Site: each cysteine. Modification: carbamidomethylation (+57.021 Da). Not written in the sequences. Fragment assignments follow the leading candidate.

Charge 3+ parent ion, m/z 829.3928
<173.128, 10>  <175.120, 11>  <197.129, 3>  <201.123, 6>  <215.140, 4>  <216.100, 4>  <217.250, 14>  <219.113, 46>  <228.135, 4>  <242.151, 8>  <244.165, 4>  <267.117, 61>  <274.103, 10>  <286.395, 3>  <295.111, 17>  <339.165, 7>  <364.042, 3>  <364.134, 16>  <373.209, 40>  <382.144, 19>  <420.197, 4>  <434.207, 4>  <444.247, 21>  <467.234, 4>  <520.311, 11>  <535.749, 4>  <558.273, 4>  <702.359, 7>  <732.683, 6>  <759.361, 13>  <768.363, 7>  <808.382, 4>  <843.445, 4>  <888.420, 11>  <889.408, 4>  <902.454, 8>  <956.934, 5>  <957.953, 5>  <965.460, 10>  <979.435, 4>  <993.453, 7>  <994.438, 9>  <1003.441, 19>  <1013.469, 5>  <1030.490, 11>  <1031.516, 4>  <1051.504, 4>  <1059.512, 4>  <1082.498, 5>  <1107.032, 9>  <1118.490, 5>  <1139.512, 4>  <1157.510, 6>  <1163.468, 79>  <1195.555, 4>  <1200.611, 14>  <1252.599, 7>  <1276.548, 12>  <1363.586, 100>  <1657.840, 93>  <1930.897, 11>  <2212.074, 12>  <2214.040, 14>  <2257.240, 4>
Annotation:
- y1, 175.120
- b3, 274.103
- y5, 702.359
- y7, 902.454
- y16-NH3²⁺, 956.934
- y16²⁺, 965.460
- y8-NH3, 1013.469
- y8, 1030.490
- y19²⁺, 1107.032
- y10, 1200.611
Best candidate: TGDPSVDEQTQQGLQEAYNHIR
Estimated confidence: high
Chemical formula: C103H160N32O40; Mass error: +3.9 ppm; Matched intensity: 10%; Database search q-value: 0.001; From protein: Nesprin-3 (syne3, X1WGA9); Location: 184-205; Observed mass: 2485.157 Da

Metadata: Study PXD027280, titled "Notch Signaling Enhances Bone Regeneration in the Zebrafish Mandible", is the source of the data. Sample: Danio rerio. Sample details: material: regenerating mandible tissue. The proteins underwent trypsin digestion. The instrument used was Q Exactive HF. Multiply charged fragments may be listed at their singly charged m/z, since the data were charge-deconvoluted.